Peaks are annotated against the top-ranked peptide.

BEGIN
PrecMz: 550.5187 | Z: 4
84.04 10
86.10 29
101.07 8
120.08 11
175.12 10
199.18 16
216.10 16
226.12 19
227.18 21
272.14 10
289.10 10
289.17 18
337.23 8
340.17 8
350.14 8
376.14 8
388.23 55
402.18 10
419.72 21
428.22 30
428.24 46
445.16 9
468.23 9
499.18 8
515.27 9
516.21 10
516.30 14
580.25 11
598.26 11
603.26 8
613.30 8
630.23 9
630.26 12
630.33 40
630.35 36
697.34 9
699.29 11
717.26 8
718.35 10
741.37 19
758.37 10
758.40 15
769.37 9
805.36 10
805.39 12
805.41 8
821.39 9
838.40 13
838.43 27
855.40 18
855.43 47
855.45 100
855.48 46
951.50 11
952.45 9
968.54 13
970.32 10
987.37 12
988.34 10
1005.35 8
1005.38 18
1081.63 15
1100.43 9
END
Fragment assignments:
84.04: imm. Q-NH3
86.10: imm. L/I
101.07: imm. Q
175.12: y1
199.18: int II-CO
216.10: b2
226.12: int PQ
227.18: int II
272.14: y2-NH3
289.10: int C[Carbamidomethyl]Q
289.17: y2
340.17: int PQN
388.23: y3
419.72: y7-NH3 2+
428.22: y7 2+
468.23: int PQNQ
499.18: b5-NH3
515.27: int C[Carbamidomethyl]QII
516.21: b5
516.30: y4
613.30: y5-NH3
630.26: b6
630.33: y5
741.37: y6-NH3
758.40: y6
838.43: y7-NH3
855.45: y7
951.50: y8-NH3
968.54: y8
987.37: b9-H2O
988.34: b9-NH3
1005.38: b9
1081.63: y9
1100.43: b10-H2O
Rank 1: NTNDANSC[Carbamidomethyl]QIIIPQNQVNR - 0.99
Mods: carbamidomethylation on C8 | Molecular formula: C88H147N31O33S | Calculated monoisotopic mass: 2198.0498 Da | Matched intensity: 60% | Bond coverage: 13 of 18 | Measured neutral mass: 2198.046 Da | Stretches of unproven order: N1-T2, N3-A5, S7-Q9

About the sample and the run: Source species: Homo sapiens. The sample: material: induced pluripotent stem cells; strain: 32R1-P32. Protease for the digest: trypsin. The experiment used TripleTOF 5600 as its mass spectrometer.